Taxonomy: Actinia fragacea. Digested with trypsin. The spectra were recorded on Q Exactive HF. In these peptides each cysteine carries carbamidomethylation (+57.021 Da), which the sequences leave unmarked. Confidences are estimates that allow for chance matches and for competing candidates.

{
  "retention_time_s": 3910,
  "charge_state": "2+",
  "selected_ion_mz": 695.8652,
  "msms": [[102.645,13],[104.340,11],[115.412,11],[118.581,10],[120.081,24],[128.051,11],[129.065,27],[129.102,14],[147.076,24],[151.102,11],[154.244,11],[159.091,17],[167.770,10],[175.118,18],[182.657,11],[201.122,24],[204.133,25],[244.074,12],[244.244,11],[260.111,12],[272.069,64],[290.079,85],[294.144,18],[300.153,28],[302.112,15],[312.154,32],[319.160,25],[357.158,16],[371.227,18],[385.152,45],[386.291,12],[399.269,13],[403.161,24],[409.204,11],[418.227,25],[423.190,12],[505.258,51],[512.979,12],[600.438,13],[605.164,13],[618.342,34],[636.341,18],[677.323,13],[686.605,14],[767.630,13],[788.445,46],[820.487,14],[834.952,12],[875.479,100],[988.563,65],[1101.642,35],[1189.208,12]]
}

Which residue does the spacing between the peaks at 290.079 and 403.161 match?
The spacing comes out at 113.082. That corresponds to leucine or isoleucine (L/I), residue mass 113.084.

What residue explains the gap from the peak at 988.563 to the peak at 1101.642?
The difference is 113.079, which corresponds to leucine or isoleucine (L/I), residue mass 113.084.

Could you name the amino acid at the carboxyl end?
Lysine, symbol K.

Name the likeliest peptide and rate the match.
ECILSGLLSVN[+0.9840]GK
P(correct): 0.99

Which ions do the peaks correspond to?
129.10: y1-H2O; 201.12: int. LS; 204.13: y2; 272.07: b2-H2O; 290.08: b2; 319.16: y3; 371.23: int. ILSG; 385.15: b3-H2O; 403.16: b3; 418.23: y4; 505.26: y5; 618.34: y6; 788.45: y8; 875.48: y9; 988.56: y10; 1101.64: y11